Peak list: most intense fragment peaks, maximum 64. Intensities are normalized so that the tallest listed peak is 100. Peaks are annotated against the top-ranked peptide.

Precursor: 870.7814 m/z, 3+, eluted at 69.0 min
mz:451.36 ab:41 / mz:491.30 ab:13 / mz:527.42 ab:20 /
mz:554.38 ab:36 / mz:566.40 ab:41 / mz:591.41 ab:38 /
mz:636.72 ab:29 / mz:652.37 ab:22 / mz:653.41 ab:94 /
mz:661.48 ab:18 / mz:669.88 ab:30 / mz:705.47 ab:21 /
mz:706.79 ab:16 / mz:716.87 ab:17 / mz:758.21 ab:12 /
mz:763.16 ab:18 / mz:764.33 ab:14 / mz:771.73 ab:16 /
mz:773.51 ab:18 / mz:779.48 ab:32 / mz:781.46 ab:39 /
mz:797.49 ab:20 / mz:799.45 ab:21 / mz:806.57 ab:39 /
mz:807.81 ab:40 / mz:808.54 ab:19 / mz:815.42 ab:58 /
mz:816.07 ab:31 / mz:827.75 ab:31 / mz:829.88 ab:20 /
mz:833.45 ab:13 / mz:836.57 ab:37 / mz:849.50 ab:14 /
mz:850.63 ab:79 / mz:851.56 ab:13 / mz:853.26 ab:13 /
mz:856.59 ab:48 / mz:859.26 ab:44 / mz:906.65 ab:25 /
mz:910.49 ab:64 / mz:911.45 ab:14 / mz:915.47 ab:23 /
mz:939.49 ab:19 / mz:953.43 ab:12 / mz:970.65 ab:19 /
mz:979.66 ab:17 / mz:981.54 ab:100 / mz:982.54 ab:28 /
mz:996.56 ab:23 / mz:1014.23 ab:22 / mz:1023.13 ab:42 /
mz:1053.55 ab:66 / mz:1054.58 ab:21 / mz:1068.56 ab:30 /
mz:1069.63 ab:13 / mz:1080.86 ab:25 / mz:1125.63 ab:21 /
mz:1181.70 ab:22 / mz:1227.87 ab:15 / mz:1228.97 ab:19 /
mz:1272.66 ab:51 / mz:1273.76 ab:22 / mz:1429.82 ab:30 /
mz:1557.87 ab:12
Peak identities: b6 981.54, y3 653.41, y8 1053.55, b5 910.49, y13 2+ 815.42, b9 1272.66, b17 2+ 1023.13, y1 451.36, y2 566.40, b12 2+ 807.81, y4 781.46, y9 2+ 591.41, b13 2+ 836.57, b11 2+ 779.48, y10 2+ 669.88, b7 1068.56, b10 1429.82, b9 2+ 636.72, b6 isotope 982.54, b15-H2O 2+ 906.65, b18 2+ 1080.86, b15 2+ 915.47, y7 996.56, b17-H2O 2+ 1014.23, y9 1181.70, b9 isotope 1273.76, b8 1125.63, y8 isotope 1054.58, y8 2+ 527.42, b4 797.49, b16-H2O 2+ 970.65, y6 939.49, b16 2+ 979.66, b5 isotope 911.45, b7 isotope 1069.63, b6 2+ 491.30, b11 1557.87
Possible peptides:
1) [TMTpro]-TFDEIASGFR[Deamidated]QGGASQSDK[TMTpro] - good, 90%
Mass error: +0.2 ppm; Cleavages seen: 14 of 18; From protein: Solute carrier family 2, facilitated glucose transporter member 1 (SLC2A1, P11166); Position in protein: 459-477; Precursor neutral mass: 2609.322 Da

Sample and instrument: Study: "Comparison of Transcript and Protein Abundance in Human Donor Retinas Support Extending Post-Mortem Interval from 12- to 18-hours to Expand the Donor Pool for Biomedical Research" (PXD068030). The biological material was derived from Homo sapiens. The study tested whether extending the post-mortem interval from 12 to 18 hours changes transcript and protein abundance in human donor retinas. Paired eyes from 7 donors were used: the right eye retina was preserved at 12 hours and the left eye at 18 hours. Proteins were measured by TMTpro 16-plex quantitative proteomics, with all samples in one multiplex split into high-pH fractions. Experimental condition: material: retina (macular punch inferior to fovea); mixed in multiplex: post-mortem interval 12 h and 18 h, 7 donors; fraction: high pH fraction 27% acetonitrile. The protein sample was treated with trypsin for digestion. The spectra come from Orbitrap Eclipse, and fragmentation was by CID. Low-resolution MS/MS; allow 0.5 m/z on fragment masses.